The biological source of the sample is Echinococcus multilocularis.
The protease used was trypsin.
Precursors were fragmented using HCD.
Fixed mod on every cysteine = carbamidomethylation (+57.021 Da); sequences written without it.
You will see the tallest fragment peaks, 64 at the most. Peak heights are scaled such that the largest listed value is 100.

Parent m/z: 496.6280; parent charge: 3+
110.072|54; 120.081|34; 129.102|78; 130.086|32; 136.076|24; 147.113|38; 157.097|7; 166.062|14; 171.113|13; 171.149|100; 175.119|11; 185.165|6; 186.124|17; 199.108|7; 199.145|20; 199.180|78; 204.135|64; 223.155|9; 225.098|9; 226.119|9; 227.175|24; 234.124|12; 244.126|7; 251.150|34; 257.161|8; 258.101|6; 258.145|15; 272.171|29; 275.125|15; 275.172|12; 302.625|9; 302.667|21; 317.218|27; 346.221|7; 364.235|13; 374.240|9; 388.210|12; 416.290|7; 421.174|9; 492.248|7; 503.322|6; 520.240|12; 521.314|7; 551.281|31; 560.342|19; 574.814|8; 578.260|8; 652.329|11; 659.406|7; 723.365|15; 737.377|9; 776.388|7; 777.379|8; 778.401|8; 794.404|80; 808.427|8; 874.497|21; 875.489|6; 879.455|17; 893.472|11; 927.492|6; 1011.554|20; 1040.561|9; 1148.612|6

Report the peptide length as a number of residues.
Number of residues: 14.

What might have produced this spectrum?
ILIHHSQVGSVIGK
Probability: 0.99

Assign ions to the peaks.
147.11 is y(1) +K | 204.14 is y(2) +G | 317.22 is y(3) +I | 416.29 is y(4) +V | 503.32 is y(5) +S | 560.34 is y(6) +G | 659.41 is y(7) +V | 874.50 is y(9) +SQ | 1011.55 is y(10) +H | 1148.61 is y(11) +H | 574.81 is y(11)++ | 227.18 is b(2) +IL | 129.10 is y(1)-H2O | 130.09 is y(1)-NH3 | 186.12 is y(2)-H2O | 199.18 is a(2) | 364.24 is LIH internal | 388.21 is IHH internal | 110.07 is immonium H
Likely co-fragmented peptide: IGVATPGSYK/2 at m/z 496.77, with 171.11 is b(2) | 551.28 is y(5) | 652.33 is y(6) | 723.37 is y(7) | 879.46 is y(9)